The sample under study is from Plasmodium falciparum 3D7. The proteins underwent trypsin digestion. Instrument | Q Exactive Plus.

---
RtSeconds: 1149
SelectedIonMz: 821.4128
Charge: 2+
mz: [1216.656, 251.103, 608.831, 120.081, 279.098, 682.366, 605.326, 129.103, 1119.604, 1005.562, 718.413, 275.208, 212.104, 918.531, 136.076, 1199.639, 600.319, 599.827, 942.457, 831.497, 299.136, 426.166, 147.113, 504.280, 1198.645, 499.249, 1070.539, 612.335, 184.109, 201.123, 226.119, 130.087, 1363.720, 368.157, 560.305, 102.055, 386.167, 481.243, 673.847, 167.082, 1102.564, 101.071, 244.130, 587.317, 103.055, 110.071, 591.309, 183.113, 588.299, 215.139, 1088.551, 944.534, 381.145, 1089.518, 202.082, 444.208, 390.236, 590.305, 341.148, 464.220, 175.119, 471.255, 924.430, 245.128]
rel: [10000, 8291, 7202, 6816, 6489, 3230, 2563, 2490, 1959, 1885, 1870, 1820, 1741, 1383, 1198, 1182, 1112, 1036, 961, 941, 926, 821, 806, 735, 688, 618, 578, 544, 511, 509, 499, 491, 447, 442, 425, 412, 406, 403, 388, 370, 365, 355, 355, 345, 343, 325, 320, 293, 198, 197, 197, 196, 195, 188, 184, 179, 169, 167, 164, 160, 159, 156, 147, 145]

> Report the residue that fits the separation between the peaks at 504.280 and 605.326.
The peaks are 101.046 apart, matching threonine (T) with residue mass 101.048.

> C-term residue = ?
Lysine (K)

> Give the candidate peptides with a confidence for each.
DYFPNSSLITNDKK (confident)

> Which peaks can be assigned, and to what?
120.08 imm. F; 129.10 y1-H2O; 130.09 y1-NH3; 136.08 imm. Y; 147.11 y1; 183.11 int SL-H2O; 184.11 int PN-CO; 201.12 int SL; 202.08 int NS; 212.10 int PN; 215.14 int IT; 244.13 int DK; 245.13 int FP; 251.10 a2; 275.21 y2; 279.10 b2; 299.14 int PNS; 386.17 int PNSS; 390.24 y3; 426.17 b3; 444.21 int ITND; 499.25 int PNSSL; 504.28 y4; 560.31 y10++; 587.32 y5-H2O; 588.30 y5-NH3; 599.83 y11-H2O++; 600.32 y11-NH3++; 605.33 y5; 608.83 y11++; 612.34 int PNSSLI; 673.85 y12-NH3++; 682.37 y12++; 718.41 y6; 831.50 y7; 918.53 y8; 1005.56 y9; 1119.60 y10; 1198.65 y11-H2O; 1199.64 y11-NH3; 1216.66 y11; 1363.72 y12

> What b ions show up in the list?
b2 and b3.